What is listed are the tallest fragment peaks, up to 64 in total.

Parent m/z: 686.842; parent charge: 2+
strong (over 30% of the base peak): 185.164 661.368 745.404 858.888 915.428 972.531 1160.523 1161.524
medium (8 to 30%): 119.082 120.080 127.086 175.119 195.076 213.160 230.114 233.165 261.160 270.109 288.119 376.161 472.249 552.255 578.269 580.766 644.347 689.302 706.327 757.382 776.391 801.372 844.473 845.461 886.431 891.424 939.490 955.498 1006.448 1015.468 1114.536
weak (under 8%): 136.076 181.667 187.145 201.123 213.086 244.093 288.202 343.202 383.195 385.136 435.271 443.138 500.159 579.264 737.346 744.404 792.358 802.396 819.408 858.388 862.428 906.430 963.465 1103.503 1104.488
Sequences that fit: {"VIGPDDDPEFLR": 0.99}
Modified residues: none | Molecular formula: C61H93N15O21 | Calculated mass: 1371.6670 Da | Bond coverage: 9 of 11 | Source protein: Conserved protein (Rv0530A, V5QPR5) | Order taken from the database: V1-I2, P8-E9
Fragment annotation: [(120.080, "immonium F"), (175.119, "y_1"), (185.164, "a_2"), (213.160, "b_2"), (270.109, "int GPD"), (288.202, "y_2"), (383.195, "int IGPD"), (385.136, "int GPDD"), (435.271, "y_3"), (443.138, "int PDDD"), (552.255, "y_9²⁺"), (580.766, "y_10²⁺"), (644.347, "y_5-NH3"), (661.368, "y_5"), (776.391, "y_6"), (891.424, "y_7"), (1006.448, "y_8"), (1103.503, "y_9"), (1160.523, "y_10"), (1161.524, "y_10 13C")]
Further peaks fit a co-eluting peptide: ADTIQVTPQMLR (2+), giving b_3 288.119, y_6 745.404, y_7 844.473, y_8 972.531

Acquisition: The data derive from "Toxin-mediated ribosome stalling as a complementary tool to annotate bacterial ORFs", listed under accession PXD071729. Taxonomy: Mycobacterium tuberculosis H37Rv. Cleaved with trypsin. The peptides were measured on Orbitrap Eclipse.